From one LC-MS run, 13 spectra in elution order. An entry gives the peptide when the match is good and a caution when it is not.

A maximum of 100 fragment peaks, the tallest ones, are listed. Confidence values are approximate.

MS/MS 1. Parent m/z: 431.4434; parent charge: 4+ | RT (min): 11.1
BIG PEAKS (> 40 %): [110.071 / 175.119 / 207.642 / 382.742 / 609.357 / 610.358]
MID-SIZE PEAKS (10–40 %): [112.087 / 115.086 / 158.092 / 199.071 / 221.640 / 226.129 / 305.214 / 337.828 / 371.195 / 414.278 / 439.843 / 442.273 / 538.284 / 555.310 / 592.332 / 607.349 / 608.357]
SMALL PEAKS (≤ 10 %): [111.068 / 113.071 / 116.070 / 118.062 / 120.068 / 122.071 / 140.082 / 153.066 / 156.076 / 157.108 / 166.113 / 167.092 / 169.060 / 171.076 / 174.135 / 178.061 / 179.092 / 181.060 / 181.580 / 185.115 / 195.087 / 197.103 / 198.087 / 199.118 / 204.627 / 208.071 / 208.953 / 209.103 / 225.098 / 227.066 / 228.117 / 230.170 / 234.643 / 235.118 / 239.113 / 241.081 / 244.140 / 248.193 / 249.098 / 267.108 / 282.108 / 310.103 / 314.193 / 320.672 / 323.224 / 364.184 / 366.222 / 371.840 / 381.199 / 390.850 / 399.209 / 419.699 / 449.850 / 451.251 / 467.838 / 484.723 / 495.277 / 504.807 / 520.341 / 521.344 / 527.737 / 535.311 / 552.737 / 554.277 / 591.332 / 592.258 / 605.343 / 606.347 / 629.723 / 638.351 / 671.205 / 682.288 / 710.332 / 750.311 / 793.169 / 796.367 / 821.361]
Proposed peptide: (+304.21)-HES(+79.97)EEGDSHRR
How sure: 99%
Residues whose order the peaks leave open: E2-E5, G6-D7
What each peak is: H immonium = 110.071, R-NH3 immonium = 112.087, y1-H2O = 157.108, y1-NH3 = 158.092, y2++ = 166.113, y1 = 175.119, b1++ = 221.640, y3-NH3++ = 226.129, y3++ = 234.643, tag ion = 305.214, y2-NH3 = 314.193, b3-H3PO4++ = 320.672, y6++ = 364.184, int. SHR = 381.199, a1 = 414.278, y7-H2O++ = 419.699, b1 = 442.273, y3-NH3 = 451.251, y9-H3PO4++ = 527.737, y4-NH3 = 538.284, y4 = 555.310, y10-H3PO4++ = 592.258

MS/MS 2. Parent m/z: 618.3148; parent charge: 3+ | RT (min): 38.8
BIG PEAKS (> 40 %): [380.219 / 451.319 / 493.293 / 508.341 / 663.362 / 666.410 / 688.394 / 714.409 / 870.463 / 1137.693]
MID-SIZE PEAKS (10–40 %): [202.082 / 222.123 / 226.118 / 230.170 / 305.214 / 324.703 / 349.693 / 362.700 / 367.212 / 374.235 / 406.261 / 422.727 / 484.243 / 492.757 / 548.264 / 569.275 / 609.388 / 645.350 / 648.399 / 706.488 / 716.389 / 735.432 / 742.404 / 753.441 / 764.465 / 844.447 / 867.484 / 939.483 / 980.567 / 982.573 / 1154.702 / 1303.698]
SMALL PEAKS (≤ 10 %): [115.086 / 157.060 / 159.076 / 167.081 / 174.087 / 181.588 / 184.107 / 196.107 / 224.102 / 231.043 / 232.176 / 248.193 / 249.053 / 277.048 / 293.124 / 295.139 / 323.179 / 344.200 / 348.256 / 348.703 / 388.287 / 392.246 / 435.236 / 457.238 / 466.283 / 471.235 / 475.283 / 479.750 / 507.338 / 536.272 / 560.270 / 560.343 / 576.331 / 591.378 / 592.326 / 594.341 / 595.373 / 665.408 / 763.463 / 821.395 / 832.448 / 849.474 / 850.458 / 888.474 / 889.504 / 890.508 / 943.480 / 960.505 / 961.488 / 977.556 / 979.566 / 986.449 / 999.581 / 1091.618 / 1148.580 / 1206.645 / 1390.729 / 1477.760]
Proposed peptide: (+304.21)-TSTS(+79.97)PQNSGTGK(+304.21)
How sure: 99%
Residues whose order the peaks leave open: S4-Q6
What each peak is: tag ion = 305.214, y4-H2O++ = 324.703, b1 = 406.261, y1 = 451.319, b2-H2O = 475.283, b2 = 493.293, y2 = 508.341, b3-H2O = 576.331, y3-H2O = 591.378, b3 = 594.341, y3 = 609.388, y4-H2O = 648.399, b4-H3PO4 = 663.362, y4 = 666.410, y5-H2O = 735.432, y5 = 753.441, y6-H2O = 849.474, y6-NH3 = 850.458, y6 = 867.484, b6-H3PO4 = 888.474, b6 = 986.449

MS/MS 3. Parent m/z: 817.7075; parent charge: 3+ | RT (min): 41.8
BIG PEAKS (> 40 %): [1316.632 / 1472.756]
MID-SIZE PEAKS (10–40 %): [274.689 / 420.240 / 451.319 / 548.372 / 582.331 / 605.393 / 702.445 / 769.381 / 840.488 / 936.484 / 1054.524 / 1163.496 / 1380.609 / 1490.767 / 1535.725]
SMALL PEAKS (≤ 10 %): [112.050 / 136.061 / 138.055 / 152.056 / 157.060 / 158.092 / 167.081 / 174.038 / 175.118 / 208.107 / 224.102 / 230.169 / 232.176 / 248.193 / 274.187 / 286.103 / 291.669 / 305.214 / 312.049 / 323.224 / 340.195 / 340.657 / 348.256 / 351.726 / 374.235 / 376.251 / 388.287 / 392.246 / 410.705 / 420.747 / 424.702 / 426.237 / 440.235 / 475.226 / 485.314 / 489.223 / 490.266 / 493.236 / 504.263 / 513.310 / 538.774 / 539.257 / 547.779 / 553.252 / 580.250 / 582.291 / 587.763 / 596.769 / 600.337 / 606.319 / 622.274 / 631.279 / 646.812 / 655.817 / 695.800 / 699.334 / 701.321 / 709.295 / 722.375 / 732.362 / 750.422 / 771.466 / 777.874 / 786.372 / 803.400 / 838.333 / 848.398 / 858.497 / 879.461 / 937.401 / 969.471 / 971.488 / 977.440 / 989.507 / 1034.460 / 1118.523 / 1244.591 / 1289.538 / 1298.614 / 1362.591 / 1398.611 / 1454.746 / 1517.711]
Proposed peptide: (+304.21)-AHS(+79.97)PAEGASSESSS(+79.97)PGPK(+304.21)
How sure: 80%
Alternative assignments: (+304.21)-AHS(+79.97)PAEGASSESS(+79.97)SPGPK(+304.21), 10%
The peaks do not settle the modification site.
What each peak is for the first candidate: y2++ = 274.689, b3-H3PO4++ = 291.669, tag ion = 305.214, b4-H3PO4++ = 340.195, b3++ = 340.657, a1 = 348.256, y4++ = 351.726, b1 = 376.251, b5++ = 424.702, b6-H3PO4++ = 440.235, y1 = 451.319, a2 = 485.314, b6++ = 489.223, b8-H3PO4++ = 504.263, b2 = 513.310, b9-H3PO4++ = 547.779, y2 = 548.372, b8++ = 553.252, b3-H3PO4 = 582.331, b9-H2O++ = 587.763, b9++ = 596.769, y3 = 605.393, b10-H2O++ = 631.279, b11-H3PO4++ = 655.817, b11-H2O++ = 695.800, b12-H3PO4++ = 699.334, y4 = 702.445, b5-H3PO4 = 750.422, y5-H3PO4 = 771.466, b5 = 848.398, y6-H3PO4 = 858.497, b6-H3PO4 = 879.461, b7-H3PO4 = 936.484, b6 = 977.440, b7 = 1034.460

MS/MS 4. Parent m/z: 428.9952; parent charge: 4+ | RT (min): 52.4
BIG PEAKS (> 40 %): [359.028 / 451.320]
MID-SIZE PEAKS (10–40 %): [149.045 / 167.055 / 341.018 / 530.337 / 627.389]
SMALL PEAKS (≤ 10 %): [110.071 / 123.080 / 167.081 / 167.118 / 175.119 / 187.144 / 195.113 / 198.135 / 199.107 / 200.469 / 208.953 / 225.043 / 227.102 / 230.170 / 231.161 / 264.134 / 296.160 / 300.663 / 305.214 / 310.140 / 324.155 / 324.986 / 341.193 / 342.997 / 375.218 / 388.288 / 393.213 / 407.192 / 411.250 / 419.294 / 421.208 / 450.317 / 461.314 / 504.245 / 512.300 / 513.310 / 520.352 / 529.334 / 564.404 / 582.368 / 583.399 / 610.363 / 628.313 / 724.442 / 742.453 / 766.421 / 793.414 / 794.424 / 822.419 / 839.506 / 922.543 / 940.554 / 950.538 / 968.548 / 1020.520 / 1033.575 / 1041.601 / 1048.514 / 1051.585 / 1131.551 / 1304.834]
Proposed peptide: (+304.21)-RS(+79.97)PPPETIK(+304.21)
How sure: 99%
Residues whose order the peaks leave open: P5-E6
What each peak is: b1++ = 231.161, tag ion = 305.214, int. PPE = 324.155, b5-H3PO4++ = 411.250, int. PPPE = 421.208, y1 = 451.320, b1 = 461.314, b2-H3PO4 = 530.337, y2 = 564.404, b3-H3PO4 = 627.389, b2 = 628.313, b4-H3PO4 = 724.442, a4 = 794.424, b4 = 822.419, b6-H3PO4 = 950.538, a6 = 1020.520, b6 = 1048.514, b7-H3PO4 = 1051.585, b7-H2O = 1131.551

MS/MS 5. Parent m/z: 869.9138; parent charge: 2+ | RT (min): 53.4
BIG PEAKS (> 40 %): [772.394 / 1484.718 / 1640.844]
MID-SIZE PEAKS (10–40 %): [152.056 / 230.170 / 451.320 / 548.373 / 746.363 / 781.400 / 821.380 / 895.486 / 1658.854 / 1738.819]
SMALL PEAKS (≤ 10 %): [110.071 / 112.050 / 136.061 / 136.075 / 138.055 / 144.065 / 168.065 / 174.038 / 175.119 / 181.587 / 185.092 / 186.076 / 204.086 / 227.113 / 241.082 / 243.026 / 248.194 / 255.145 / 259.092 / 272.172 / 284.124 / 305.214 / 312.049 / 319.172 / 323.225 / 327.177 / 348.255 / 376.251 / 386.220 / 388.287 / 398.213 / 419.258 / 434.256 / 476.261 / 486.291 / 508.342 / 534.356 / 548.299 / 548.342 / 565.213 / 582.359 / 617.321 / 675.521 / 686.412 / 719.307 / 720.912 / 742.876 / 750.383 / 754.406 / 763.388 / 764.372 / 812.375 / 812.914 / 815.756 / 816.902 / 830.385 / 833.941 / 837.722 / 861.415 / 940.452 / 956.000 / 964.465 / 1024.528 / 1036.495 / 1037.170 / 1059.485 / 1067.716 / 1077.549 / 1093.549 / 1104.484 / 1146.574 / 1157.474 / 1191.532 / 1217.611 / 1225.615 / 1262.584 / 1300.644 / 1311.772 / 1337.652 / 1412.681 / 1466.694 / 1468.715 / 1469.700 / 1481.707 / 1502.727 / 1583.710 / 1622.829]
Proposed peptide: (+304.21)-NES(+79.97)EPSEMK(+304.21)
How sure: 99%
Residues whose order the peaks leave open: P5-E7
What each peak is: tag ion = 305.214, b1 = 419.258, y1 = 451.320, b2 = 548.299, y2 = 582.359, b3-H3PO4 = 617.321, b4-H3PO4 = 746.363, y5 = 895.486, y6 = 1024.528, b7-H3PO4 = 1059.485, y7-H3PO4 = 1093.549, b7 = 1157.474, y7 = 1191.532, precursor = 1738.819

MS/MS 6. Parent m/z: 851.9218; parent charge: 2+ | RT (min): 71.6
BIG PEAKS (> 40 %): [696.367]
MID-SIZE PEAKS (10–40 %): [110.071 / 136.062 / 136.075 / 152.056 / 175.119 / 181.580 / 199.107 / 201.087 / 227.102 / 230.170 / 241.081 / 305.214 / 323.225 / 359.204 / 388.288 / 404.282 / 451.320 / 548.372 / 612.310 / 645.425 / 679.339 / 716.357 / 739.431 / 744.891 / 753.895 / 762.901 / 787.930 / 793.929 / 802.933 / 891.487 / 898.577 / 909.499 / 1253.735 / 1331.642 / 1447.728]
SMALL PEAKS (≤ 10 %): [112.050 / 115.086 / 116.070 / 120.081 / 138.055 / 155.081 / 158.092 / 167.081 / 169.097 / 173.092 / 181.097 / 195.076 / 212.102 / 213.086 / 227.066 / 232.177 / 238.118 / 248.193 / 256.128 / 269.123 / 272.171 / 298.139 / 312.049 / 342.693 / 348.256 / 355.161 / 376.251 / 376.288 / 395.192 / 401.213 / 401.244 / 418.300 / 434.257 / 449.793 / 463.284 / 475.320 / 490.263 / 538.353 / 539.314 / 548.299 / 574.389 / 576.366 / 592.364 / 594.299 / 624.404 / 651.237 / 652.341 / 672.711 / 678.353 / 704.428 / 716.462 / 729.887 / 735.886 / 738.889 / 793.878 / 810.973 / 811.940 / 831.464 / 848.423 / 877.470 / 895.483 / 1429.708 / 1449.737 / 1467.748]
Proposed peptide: (+304.21)-VTSFST(+79.97)PPTPER
How sure: 80%
Alternative assignments: (+304.21)-VTSFS(+79.97)TPPTPER, 20%
The peaks do not settle the modification site.
What each peak is for the first candidate: F immonium = 120.081, y1-NH3 = 158.092, y1 = 175.119, tag ion = 305.214, a1 = 376.288, y3 = 401.213, b1 = 404.282, b3 = 592.364, y6-H2O = 678.353, y6-NH3 = 679.339, y6 = 696.367, b4 = 739.431, precursor-H3PO4++ = 802.933, b6-H3PO4 = 909.499

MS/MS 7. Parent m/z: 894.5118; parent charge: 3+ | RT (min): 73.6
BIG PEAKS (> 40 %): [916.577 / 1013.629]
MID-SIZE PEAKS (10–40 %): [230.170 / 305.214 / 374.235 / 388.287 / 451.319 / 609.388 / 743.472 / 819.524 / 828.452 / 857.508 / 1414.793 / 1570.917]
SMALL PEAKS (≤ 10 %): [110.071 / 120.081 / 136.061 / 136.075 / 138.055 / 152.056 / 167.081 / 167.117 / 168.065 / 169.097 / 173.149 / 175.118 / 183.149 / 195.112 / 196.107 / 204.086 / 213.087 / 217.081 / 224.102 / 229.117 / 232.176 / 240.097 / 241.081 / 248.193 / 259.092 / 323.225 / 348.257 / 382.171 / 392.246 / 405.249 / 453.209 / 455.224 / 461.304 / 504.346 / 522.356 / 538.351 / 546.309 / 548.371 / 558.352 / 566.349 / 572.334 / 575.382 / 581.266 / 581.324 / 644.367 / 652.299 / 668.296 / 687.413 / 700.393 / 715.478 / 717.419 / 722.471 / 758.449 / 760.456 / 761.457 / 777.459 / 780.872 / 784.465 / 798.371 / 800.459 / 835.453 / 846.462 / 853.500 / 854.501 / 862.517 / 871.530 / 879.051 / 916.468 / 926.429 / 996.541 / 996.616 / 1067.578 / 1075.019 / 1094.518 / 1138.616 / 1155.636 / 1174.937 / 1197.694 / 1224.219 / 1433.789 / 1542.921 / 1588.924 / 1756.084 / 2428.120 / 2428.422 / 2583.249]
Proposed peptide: (+304.21)-S(+79.97)PTGAQPAAAK(+304.21)PPPLSAK(+304.21)
How sure: 75%
Alternative assignments: (+304.21)-SPT(+79.97)GAQPAAAK(+304.21)PPPLSAK(+304.21), 25%
The peaks do not settle the modification site.
What each peak is for the first candidate: int. PP-CO = 167.117, int. PA = 169.097, int. PP = 195.112, tag ion = 305.214, int. PPPL = 405.249, y1 = 451.319, int. PTGAQ = 455.224, y2-H2O = 504.346, y2 = 522.356, b3-H3PO4 = 572.334, int. AAK(+304.21) = 575.382, y3 = 609.388, b3-H2O = 652.299, b5-H3PO4 = 700.393, y4 = 722.471, int. PAAAK(+304.21) = 743.472, b5 = 798.371, y5 = 819.524, b6-H3PO4 = 828.452, y6 = 916.577, b6 = 926.429, b8-H3PO4 = 996.541, y7 = 1013.629, b9-H3PO4 = 1067.578, b8 = 1094.518, b10-H3PO4 = 1138.616, b11-H3PO4 = 1570.917, y12 = 1756.084

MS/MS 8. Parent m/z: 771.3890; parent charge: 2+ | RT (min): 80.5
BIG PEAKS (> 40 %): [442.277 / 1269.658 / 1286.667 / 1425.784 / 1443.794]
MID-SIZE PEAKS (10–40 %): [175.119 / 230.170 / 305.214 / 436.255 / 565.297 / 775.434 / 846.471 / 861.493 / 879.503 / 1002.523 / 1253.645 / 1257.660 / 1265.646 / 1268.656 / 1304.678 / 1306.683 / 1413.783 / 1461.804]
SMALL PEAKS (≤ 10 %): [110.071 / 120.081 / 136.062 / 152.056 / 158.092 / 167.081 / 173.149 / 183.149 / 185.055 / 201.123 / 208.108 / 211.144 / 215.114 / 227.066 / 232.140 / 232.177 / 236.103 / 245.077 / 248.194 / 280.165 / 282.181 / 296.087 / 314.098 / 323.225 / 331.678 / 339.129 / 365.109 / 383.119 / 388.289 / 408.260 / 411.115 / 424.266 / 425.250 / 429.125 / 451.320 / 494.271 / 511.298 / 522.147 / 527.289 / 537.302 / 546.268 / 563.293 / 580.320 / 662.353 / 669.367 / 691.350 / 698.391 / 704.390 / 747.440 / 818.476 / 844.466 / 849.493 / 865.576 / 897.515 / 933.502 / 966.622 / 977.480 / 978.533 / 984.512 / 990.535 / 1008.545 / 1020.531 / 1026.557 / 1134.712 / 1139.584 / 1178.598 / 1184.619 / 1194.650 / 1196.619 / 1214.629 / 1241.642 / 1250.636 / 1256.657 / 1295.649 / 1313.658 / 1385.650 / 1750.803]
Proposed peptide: (+304.21)-MEPLASS(+79.97)PLGR
How sure: 99%
Residues whose order the peaks leave open: P8-L9
What each peak is: y1-NH3 = 158.092, y1 = 175.119, y2-NH3 = 215.114, y2 = 232.140, int. PLA = 282.181, tag ion = 305.214, a1 = 408.260, y4-H2O = 424.266, y4-NH3 = 425.250, b1 = 436.255, y4 = 442.277, y5-H3PO4 = 511.298, a2 = 537.302, b2 = 565.297, b3 = 662.353, y7-H3PO4 = 669.367, a4 = 747.440, b4 = 775.434, a5 = 818.476, b5 = 846.471, y9-H3PO4 = 879.503, b6 = 933.502, y9 = 977.480, b7-H3PO4 = 1002.523, y10-H3PO4 = 1008.545

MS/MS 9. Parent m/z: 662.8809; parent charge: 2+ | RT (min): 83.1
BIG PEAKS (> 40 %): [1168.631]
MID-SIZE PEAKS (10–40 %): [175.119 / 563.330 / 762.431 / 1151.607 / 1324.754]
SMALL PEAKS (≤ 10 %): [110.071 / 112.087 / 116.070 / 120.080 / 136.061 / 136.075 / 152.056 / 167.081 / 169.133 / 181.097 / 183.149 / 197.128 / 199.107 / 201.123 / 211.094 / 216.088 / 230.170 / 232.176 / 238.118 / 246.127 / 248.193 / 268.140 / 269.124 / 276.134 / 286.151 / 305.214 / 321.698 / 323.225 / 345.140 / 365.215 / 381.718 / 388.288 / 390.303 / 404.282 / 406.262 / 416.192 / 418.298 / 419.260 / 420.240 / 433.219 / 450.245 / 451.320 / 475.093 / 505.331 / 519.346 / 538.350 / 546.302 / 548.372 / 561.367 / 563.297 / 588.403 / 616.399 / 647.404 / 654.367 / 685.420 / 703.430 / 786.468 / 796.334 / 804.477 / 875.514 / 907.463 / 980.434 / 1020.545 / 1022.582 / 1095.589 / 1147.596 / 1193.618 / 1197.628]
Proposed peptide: (+304.21)-ITQDIFQR
How sure: 99%
Residues whose order the peaks leave open: none
What each peak is: R-NH3 immonium = 112.087, F immonium = 120.080, y1 = 175.119, y2-NH3 = 286.151, tag ion = 305.214, int. TQD = 345.140, a1 = 390.303, b1 = 418.298, y3-NH3 = 433.219, y3 = 450.245, b2 = 519.346, y4-NH3 = 546.302, y4 = 563.330, b3 = 647.404, precursor-NH3++ = 654.367, b4 = 762.431, b5 = 875.514, y7 = 907.463, b6 = 1022.582, precursor = 1324.754

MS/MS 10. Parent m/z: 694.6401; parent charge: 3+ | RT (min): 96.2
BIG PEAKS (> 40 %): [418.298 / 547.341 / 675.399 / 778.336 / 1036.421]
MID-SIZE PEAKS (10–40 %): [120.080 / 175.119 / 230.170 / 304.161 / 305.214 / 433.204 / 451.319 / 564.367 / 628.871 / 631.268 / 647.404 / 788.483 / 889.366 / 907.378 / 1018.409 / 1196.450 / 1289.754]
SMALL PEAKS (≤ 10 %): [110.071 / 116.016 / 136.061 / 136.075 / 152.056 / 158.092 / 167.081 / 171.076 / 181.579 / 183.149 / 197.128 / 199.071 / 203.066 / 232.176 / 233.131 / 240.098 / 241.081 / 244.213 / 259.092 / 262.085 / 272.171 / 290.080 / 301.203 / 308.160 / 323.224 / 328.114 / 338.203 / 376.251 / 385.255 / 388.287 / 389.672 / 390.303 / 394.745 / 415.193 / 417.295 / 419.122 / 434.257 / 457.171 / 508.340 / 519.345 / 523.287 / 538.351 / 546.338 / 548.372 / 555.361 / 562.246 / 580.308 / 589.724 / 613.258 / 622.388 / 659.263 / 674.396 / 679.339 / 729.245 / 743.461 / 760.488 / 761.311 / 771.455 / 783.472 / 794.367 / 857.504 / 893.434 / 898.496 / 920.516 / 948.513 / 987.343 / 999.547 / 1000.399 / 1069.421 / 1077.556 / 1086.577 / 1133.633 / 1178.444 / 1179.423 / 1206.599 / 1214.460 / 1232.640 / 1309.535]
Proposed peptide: (+304.21)-LEQLC(+57.02)EEFS(+79.97)EEER
How sure: 99%
Residues whose order the peaks leave open: none
What each peak is: F immonium = 120.080, y1-NH3 = 158.092, y1 = 175.119, int. EE-H2O = 241.081, int. EE = 259.092, int. C(+57.02)E-CO = 262.085, int. C(+57.02)E = 290.080, y2 = 304.161, tag ion = 305.214, y6-H3PO4++ = 389.672, a1 = 390.303, y3-H2O = 415.193, b1 = 418.298, int. C(+57.02)EE = 419.122, y3 = 433.204, a2 = 519.345, b2 = 547.341, y4 = 562.246, y5-H3PO4 = 631.268, a3 = 647.404, b3 = 675.399, y5 = 729.245, a4 = 760.488, b4-NH3 = 771.455, y6-H3PO4 = 778.336, b4 = 788.483, y7-H3PO4 = 907.378, a5 = 920.516, b5 = 948.513, y7-H2O = 987.343, y8-H3PO4 = 1036.421, b6 = 1077.556, y9-H3PO4 = 1196.450, b7 = 1206.599, y10-H3PO4 = 1309.535

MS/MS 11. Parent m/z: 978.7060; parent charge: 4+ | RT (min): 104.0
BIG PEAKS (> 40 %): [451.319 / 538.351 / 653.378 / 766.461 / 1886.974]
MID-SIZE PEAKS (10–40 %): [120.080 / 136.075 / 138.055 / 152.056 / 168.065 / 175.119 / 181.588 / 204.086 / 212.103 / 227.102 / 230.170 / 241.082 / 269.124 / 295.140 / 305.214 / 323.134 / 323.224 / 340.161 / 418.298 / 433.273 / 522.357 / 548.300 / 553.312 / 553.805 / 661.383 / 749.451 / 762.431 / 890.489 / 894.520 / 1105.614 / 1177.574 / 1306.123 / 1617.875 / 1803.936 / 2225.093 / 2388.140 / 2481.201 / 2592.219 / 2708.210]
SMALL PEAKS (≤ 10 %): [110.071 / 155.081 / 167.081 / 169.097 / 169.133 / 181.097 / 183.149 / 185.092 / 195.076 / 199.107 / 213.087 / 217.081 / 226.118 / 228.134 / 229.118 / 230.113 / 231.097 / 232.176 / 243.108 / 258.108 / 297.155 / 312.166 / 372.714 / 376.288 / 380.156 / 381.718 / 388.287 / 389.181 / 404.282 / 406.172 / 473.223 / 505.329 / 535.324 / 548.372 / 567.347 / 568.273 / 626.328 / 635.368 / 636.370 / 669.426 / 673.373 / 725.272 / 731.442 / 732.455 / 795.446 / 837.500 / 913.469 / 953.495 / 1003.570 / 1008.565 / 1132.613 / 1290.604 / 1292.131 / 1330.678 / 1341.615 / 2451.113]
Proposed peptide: (+304.21)-QDITQLEESIRADT(+79.97)PS(+79.97)GDEQEPNGALDSK(+304.21)
How sure: 98%
Residues whose order the peaks leave open: E8-R11, A12-D13, T14-E21
What each peak is: int. EP-CO = 199.107, int. PN = 212.103, int. ES = 217.081, int. EP = 227.102, int. DI = 229.118, int. TQ = 230.113, int. NGA = 243.108, int. EQ = 258.108, int. PNG = 269.124, tag ion = 305.214, int. PNGA = 340.161, b1 = 433.273, y1 = 451.319, y2 = 538.351, b2 = 548.300, y8++ = 553.312, int. PNGALD = 568.273, y3-H2O = 635.368, y3 = 653.378, b3 = 661.383, b4 = 762.431, y4 = 766.461, y5 = 837.500, b5 = 890.489, y6 = 894.520, b6 = 1003.570, y7 = 1008.565, y8 = 1105.614, b7 = 1132.613, b9-H2O = 1330.678, y22-H3PO4++ = 1341.615, b11 = 1617.875, b13 = 1803.936, b14-H3PO4 = 1886.974

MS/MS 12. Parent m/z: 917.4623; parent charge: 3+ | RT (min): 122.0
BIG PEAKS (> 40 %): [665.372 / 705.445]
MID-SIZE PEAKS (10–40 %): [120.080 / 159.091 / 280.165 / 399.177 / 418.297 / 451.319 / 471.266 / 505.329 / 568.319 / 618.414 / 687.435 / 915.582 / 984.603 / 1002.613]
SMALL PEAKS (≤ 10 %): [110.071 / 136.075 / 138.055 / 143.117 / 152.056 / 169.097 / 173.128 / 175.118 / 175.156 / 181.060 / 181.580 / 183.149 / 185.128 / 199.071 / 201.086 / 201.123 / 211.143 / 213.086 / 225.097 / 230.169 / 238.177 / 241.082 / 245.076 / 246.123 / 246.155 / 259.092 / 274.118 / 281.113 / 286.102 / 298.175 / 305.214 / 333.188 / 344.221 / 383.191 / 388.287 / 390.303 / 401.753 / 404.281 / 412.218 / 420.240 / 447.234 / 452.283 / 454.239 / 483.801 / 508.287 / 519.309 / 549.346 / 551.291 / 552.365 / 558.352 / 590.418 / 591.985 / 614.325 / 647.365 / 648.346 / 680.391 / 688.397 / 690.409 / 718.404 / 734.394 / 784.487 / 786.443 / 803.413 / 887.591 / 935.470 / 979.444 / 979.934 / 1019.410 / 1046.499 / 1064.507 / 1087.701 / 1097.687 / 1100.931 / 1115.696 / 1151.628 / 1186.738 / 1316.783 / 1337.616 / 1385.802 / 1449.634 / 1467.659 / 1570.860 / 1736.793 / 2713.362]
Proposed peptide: (+304.21)-LSLSPISLAESWENSS(+79.97)PPPQAR
How sure: 95%
Residues whose order the peaks leave open: P5-I6, E10-S16, P19-Q20
What each peak is: W immonium = 159.091, int. SL-CO = 173.128, y1 = 175.118, int. PI-CO = 183.149, int. LA = 185.128, int. AE = 201.086, int. SL = 201.123, int. PI = 211.143, int. SW-CO = 246.123, y2 = 246.155, int. SW = 274.118, int. LSP-H2O = 280.165, int. LSP = 298.175, tag ion = 305.214, y6++ = 333.188, a1 = 390.303, b1 = 418.297, y4-NH3 = 454.239, y4 = 471.266, b2 = 505.329, y5-NH3 = 551.291, y5 = 568.319, a3 = 590.418, b3 = 618.414, y6-NH3 = 648.346, y6 = 665.372, b4-H2O = 687.435, b4 = 705.445, y7-H3PO4 = 734.394, b5-H2O = 784.487, a6 = 887.591, b6 = 915.582, y9-H3PO4 = 935.470, b7-H2O = 984.603, b7 = 1002.613, y10-H3PO4 = 1064.507, a8 = 1087.701, b8-H2O = 1097.687, b8 = 1115.696, b9 = 1186.738, y12-H3PO4 = 1337.616

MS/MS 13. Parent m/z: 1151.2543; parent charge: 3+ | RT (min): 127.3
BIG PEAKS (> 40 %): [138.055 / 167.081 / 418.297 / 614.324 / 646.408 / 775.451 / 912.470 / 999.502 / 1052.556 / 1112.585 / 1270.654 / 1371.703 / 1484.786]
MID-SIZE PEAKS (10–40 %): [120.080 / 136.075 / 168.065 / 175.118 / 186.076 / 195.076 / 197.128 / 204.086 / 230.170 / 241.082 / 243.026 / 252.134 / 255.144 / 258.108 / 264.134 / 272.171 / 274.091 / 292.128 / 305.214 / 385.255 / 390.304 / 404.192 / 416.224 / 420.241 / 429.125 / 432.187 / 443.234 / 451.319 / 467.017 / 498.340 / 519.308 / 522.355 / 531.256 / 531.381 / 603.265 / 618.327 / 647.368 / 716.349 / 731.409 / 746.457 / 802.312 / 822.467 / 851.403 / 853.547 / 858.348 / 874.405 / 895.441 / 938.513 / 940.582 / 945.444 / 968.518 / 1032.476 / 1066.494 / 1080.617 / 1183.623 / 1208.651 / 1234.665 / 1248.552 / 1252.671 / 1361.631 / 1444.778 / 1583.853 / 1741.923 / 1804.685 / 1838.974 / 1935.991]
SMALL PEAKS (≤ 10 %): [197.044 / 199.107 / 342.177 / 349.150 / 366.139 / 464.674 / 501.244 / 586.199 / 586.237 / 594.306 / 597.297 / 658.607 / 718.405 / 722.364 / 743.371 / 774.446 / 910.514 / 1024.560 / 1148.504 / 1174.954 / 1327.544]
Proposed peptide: (+304.21)-LLDEYNVTPS(+79.97)PPGTVLTSALSPVLC(+57.02)GPNR
How sure: 95%
Residues whose order the peaks leave open: V7-T8, P9-S10, G13-T14, P22-V23, G26-N28
What each peak is: Y immonium = 136.075, y1 = 175.118, int. PV = 197.128, int. TP = 199.107, int. PPG = 252.134, tag ion = 305.214, a1 = 390.304, b1 = 418.297, y4 = 443.234, b2 = 531.381, y5-NH3 = 586.237, y5 = 603.265, b3 = 646.408, y6 = 716.349, b4 = 775.451, y8-NH3 = 895.441, a5 = 910.514, y8 = 912.470, b5 = 938.513, y19++ = 968.518, y9 = 999.502, a6 = 1024.560, b6 = 1052.556, y10 = 1112.585, y11 = 1183.623, b8-H2O = 1234.665, b8 = 1252.671, y12 = 1270.654, y13 = 1371.703, y14 = 1484.786, y15 = 1583.853, y17 = 1741.923, y18 = 1838.974

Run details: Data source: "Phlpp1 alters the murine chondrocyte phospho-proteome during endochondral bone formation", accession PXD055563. The sample was obtained from Mus musculus. The sample: material: chondrocytes; extract: phosphopeptide enriched (Fe-NTA); fraction: 08. Proteins were digested with trypsin. MS instrument: Orbitrap Fusion Lumos.